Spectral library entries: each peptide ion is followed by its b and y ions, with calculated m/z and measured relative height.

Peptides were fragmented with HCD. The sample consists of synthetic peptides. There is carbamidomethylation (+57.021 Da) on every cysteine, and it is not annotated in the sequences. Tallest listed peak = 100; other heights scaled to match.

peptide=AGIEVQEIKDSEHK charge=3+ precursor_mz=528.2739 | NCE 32
129.066:9 b2
147.113:9 y1
242.150:8 b3
284.172:15 y2
371.193:5 b4
372.188:1 y6++
428.730:3 y7++
470.261:3 b5
493.251:4 y8++
500.246:10 y4
557.280:17 y9++
606.815:48 y10++
615.273:11 y5
671.336:100 y11++
727.878:21 y12++
743.368:17 y6
756.389:43 y13++
856.452:10 y7
985.495:16 y8
1113.553:7 y9
1212.622:1 y10

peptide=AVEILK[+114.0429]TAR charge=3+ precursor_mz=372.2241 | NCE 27
171.113:47 b2
175.119:16 y1
246.156:20 y2
295.174:14 y4++
300.155:19 b3
347.204:100 y3
351.716:43 y5++
408.259:11 y6++
413.239:6 b4
435.258:29 b7++
472.780:2 y7++
589.342:74 y4
702.426:84 y5
815.510:12 y6
869.509:1 b7
944.552:2 y7

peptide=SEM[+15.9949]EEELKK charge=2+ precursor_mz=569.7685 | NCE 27
147.113:42 y1
217.082:56 b2
275.208:19 y2
364.117:14 b3
388.292:15 y3
461.731:100 y7++
493.160:9 b4
517.334:13 y4
526.252:22 y8++
622.202:7 b5
646.377:21 y5
751.245:14 b6
775.420:41 y6
864.329:9 b7
922.455:64 y7
992.424:2 b8

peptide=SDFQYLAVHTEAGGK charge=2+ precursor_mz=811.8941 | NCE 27
147.113:5 y1
204.134:6 y2
261.156:15 y3
332.193:19 y4
350.135:21 b3
350.175:1 y7++
435.227:2 y9++
461.235:8 y5
478.193:34 b4
491.769:3 y10++
562.283:26 y6
573.301:9 y11++
637.330:14 y12++
641.257:38 b5
699.342:65 y7
710.331:1 b13++
710.865:54 y13++
754.341:19 b6
768.378:5 y14++
798.410:57 y8
825.378:18 b7
869.448:100 y9
924.446:9 b8
982.532:78 y10
1061.505:7 b9
1145.595:71 y11
1162.553:4 b10
1273.654:12 y12
1291.595:5 b11
1362.632:7 b12
1419.654:4 b13
1476.675:3 b14

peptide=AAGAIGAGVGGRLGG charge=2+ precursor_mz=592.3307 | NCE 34
143.081:9 b2
200.103:47 b3
246.145:1 y3
271.140:62 b4
384.224:6 b5
441.246:3 b6
457.264:2 y11++
459.267:5 y5
512.283:2 b7
516.289:29 y6
615.357:9 y7
668.373:2 b9
672.379:40 y8
743.416:19 y9
782.416:1 b11
800.437:100 y10
913.521:23 y11
984.559:1 y12
1041.580:5 y13

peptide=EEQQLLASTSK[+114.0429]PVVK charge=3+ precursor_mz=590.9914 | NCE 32
147.113:15 y1
246.181:17 y2
259.092:7 b2
342.724:2 y5++
345.250:2 y3
386.240:11 y6++
387.151:5 b3
436.764:16 y7++
442.302:100 y4
480.280:14 y8++
515.210:17 b4
515.798:10 y9++
572.340:8 y10++
628.294:29 b5
628.882:4 y11++
684.440:30 y5
741.378:8 b6
771.472:63 y6
872.520:43 y7
959.552:69 y8
1030.589:57 y9
1143.673:15 y10
1256.757:5 y11

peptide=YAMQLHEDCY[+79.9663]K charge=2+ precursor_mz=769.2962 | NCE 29
147.113:9 y1
235.108:36 b2
390.142:6 y2
494.207:19 b4
550.173:23 y3
607.291:6 b5
652.246:100 y9++
665.200:23 y4
687.765:51 y10++
744.350:19 b6
794.243:29 y5
931.302:94 y6
1044.386:51 y7
1303.485:19 y9
1391.480:8 b10

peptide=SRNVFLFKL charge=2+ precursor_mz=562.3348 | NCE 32
132.102:3 y1
244.140:2 b2
260.197:35 y2
302.664:2 b5++
358.183:2 b3
359.206:2 b6++
407.265:7 y3
457.252:9 b4
496.787:1 b8++
520.349:1 y4
604.320:32 b5
717.404:85 b6
864.473:100 b7
992.568:5 b8

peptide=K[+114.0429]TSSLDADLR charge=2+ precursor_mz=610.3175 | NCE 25
175.119:4 y1
288.203:70 y2
344.193:31 b2
403.230:4 y3
431.225:11 b3
474.267:14 y4
518.257:5 b4
589.294:19 y5
631.341:11 b5
702.378:12 y6
746.368:9 b6
789.410:23 y7
817.405:3 b7
876.442:100 y8
932.432:34 b8
977.490:28 y9
1045.516:2 b9

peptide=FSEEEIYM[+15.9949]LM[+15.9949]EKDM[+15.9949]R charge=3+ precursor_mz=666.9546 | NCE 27
175.119:4 y1
235.108:58 b2
322.154:50 y2
364.150:9 b3
421.181:4 y6++
437.181:6 y3
477.723:7 y7++
493.193:14 b4
551.240:20 y8++
565.276:6 y4
622.235:9 b5
632.772:82 y9++
689.314:52 y10++
694.319:5 y5
735.320:5 b6
753.836:64 y11++
818.357:75 y12++
839.355:1 b13++
841.354:6 y6
882.878:100 y13++
926.394:93 y14++
954.438:5 y7
1101.474:3 y8
1264.537:4 y9